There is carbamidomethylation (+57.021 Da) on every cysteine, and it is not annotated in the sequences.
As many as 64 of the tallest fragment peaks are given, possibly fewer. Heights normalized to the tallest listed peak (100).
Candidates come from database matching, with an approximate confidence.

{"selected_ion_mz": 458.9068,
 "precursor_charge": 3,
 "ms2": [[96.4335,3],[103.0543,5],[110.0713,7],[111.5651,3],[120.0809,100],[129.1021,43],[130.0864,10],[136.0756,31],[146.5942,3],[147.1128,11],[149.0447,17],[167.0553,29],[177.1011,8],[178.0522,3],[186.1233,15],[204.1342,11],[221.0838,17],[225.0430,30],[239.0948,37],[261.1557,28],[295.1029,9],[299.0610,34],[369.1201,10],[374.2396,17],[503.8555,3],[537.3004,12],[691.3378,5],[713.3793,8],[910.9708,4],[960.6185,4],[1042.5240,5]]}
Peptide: FGKTEQFYLGGK
Match confidence: confident, 99%
Could also be: none
Modified residues: none
Elemental formula: C65H95N15O18
Mass error: +0.4 ppm
Matched intensity: 57%
Cleavages seen: 7 of 11
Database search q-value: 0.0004
Organism: Flavobacterium johnsoniae
Order taken from the database: F1-K3, T4-Q6
Annotated peaks:
ion	m/z
y1	147.1128
y2	204.1342
y3	261.1557
y4	374.2396
y5	537.3004
y9	1042.5240
b6	691.3378
y1-H2O	129.1021
y1-NH3	130.0864
y2-H2O	186.1233
a2	177.1011
imm F	120.0809
imm Y	136.0756

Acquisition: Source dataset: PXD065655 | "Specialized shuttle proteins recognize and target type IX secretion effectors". In terms of species, the sample is from Flavobacterium johnsoniae. The digest was prepared with trypsin. Source instrument: Q Exactive Plus. Fragment peaks have been charge-reduced to 1+ wherever their charge could be determined.